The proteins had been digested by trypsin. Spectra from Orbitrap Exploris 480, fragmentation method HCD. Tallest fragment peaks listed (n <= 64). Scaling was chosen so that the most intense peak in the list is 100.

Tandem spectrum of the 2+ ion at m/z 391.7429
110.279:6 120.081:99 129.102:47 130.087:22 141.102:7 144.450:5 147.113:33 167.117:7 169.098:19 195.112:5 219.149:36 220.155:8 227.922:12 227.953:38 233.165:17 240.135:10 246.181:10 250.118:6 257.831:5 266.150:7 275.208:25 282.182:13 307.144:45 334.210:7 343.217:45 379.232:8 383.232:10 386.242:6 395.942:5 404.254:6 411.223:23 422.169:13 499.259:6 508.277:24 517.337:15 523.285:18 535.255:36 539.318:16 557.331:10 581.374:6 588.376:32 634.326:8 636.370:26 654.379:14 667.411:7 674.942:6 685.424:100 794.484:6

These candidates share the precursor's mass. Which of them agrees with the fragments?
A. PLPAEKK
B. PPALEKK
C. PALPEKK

(B)

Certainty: very strong, 99%
Fragment annotation:
y6	685.424
y1-H2O	129.102
y6²⁺	343.217
y1	147.113
y5	588.376
b6	636.370
y2	275.208
b5	508.277
int. PALE	411.223
y1-NH3	130.087
int. PA	169.098
int. PALEK	539.318
y4	517.337
int. PAL	282.182
precursor-NH3²⁺	383.232
b4	379.232
int. PA-CO	141.102
y6-H2O²⁺	334.210
b3	266.150
a2	167.117
y6-H2O	667.411
y3-H2O	386.242
y3	404.254
b2	195.112